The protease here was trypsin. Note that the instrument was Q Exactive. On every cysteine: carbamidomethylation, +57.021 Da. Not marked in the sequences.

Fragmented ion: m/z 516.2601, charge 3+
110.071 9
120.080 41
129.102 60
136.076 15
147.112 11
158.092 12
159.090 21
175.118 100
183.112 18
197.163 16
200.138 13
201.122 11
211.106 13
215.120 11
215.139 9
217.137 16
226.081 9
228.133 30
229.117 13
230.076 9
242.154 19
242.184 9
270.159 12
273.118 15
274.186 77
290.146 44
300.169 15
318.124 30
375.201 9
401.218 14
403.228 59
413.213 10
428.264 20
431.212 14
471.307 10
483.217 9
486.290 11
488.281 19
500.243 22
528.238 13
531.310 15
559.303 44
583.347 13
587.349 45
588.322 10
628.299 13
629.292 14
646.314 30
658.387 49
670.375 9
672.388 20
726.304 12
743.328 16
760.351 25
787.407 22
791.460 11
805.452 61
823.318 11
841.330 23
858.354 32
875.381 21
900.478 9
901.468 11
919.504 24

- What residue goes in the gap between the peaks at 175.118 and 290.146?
  That is a gap of 115.028, so it matches aspartate (D) (residue mass 115.027).

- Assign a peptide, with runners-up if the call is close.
  KIWMLDNENLDR
P(correct): 0.99

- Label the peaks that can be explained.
  158.092	y1-NH3
159.090	immonium W
175.118	y1
242.184	b2
273.118	y2-NH3
290.146	y2
403.228	y3
428.264	b3
431.212	int. IWM
500.243	y4-NH3
531.310	a4
559.303	b4
628.299	y5-H2O
629.292	y5-NH3
646.314	y5
672.388	b5
743.328	y6-NH3
760.351	y6
787.407	b6
858.354	y7-NH3
875.381	y7
901.468	b7
Apparently also in the isolation window: LNFAVVDVR [z=2] - b2 228.133, y2 274.186, b3 375.201, y4 488.281, y5 587.349, y6 658.387, y7 805.452